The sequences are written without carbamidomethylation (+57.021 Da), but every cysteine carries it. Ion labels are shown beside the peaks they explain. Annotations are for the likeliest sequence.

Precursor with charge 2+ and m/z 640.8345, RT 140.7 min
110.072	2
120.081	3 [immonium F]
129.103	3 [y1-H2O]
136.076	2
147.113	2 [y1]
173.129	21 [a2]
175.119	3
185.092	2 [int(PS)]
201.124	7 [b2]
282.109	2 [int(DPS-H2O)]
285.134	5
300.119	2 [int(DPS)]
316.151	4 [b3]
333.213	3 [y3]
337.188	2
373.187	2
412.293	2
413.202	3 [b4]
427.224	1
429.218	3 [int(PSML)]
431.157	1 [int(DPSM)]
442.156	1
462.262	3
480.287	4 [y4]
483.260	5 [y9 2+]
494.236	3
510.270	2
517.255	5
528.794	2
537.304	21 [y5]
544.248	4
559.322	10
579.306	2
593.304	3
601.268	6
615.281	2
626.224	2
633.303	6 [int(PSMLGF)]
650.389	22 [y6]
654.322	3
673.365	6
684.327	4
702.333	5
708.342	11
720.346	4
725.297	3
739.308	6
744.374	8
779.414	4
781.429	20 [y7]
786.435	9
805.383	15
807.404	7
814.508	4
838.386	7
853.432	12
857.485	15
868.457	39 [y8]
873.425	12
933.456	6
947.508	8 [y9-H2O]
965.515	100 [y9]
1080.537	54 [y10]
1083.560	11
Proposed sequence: TVDPSMLGFSVK, probability 99%
Modifications: none
Share of listed intensity explained: 61%
Backbone bonds with an ion: 9 of 11
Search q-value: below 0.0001
Neutral mass: 1279.654 Da

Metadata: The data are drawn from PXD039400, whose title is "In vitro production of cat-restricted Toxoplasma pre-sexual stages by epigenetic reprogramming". The study covers Homo sapiens and Toxoplasma gondii RH. Experimental condition: strain: RH AP2XII-1 mAID / AP2XI-2 mAID; material: infected human foreskin fibroblast cells; genotype: AP2XII-1 and AP2XI-2 conditional double knockdown (auxin-inducible degron); treatment: indole-3-acetic acid (AP2 depletion); time: 48 h; medium: DMEM with 10% fetal bovine serum. The proteins were cleaved with trypsin. The instrument in this experiment was Q Exactive HF.